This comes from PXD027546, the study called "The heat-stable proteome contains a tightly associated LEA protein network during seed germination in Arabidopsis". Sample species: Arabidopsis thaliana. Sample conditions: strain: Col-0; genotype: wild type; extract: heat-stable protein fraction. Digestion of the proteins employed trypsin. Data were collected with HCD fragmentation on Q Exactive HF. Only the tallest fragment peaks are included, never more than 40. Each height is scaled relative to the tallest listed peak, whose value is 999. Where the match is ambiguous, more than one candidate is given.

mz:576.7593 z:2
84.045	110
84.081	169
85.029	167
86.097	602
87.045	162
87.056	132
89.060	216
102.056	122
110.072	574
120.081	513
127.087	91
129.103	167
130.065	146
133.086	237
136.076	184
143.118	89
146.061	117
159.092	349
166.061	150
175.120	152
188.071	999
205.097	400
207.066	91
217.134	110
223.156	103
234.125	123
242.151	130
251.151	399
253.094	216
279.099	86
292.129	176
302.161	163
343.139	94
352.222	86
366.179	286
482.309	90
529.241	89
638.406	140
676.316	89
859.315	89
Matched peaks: 205.10 = y1 +W, 292.13 = y2 +S, 251.15 = b2 +LH, 366.18 = b3 +D, 529.24 = b4 +Y, 676.32 = b5 +F, 223.16 = a2, 253.09 = int(HD), 279.10 = int(DY), 86.10 = immonium L/I, 87.06 = immonium N, 110.07 = immonium H, 120.08 = immonium F, 136.08 = immonium Y, 159.09 = immonium W
Potential peptides:
1. LHDYFANSW [99%]
Modifications: none; Chemical formula: C55H69N13O15; Theoretical neutral mass: 1151.5036 Da; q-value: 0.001; Observed mass: 1151.504 Da; Stretches of unproven order: L1-H2, A6-N7